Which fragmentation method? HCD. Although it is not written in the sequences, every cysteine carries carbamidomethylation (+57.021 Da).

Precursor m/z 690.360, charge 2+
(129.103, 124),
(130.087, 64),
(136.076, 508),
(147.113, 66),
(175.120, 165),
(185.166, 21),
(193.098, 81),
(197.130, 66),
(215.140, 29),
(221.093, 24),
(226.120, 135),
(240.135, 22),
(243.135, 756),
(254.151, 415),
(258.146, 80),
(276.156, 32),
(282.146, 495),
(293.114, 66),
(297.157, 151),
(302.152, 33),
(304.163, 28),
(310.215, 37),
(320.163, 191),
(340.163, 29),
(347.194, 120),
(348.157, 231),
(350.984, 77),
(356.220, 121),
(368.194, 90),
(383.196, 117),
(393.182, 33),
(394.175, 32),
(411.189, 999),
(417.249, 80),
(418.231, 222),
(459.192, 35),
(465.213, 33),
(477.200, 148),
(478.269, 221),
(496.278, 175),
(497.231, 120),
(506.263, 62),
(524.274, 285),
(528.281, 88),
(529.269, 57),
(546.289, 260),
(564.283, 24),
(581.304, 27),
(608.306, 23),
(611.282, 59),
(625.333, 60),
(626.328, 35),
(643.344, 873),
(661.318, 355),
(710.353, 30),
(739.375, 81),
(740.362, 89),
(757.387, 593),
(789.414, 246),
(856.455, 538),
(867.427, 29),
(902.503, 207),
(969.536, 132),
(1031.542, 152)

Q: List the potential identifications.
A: [Gln->pyro-Glu]-QGLEIVNPQAAEK (90%)

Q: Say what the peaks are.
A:
ion	m/z
b4	411.189
y6	643.344
int LE	243.135
y7	757.387
y8	856.455
b3	282.146
a3	254.151
b5	524.274
y5	546.289
y4	418.231
a5	496.278
int PQA	297.157
int PQ	226.120
y9	969.536
y1-H2O	129.103
int LEI	356.220
y3	347.194
a4	383.196
int PQAA	368.194
y7-NH3	740.362
y5-H2O	528.281
y7-H2O	739.375
y2-H2O	258.146
y1	147.113
y1-NH3	130.087
b5-H2O	506.263
y6-H2O	625.333
y5-NH3	529.269
b4-H2O	393.182
y2	276.156
int LE-CO	215.140
int NPQ	340.163

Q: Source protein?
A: U4/U6 small nuclear ribonucleoprotein Prp31 (PRPF31, Q8WWY3), residues 458 to 470.

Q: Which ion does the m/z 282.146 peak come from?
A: The identity of the m/z 282.146 peak is b3: the first 3 residues (QGL), charge 1+.

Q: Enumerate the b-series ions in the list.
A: b3, b4 and b5.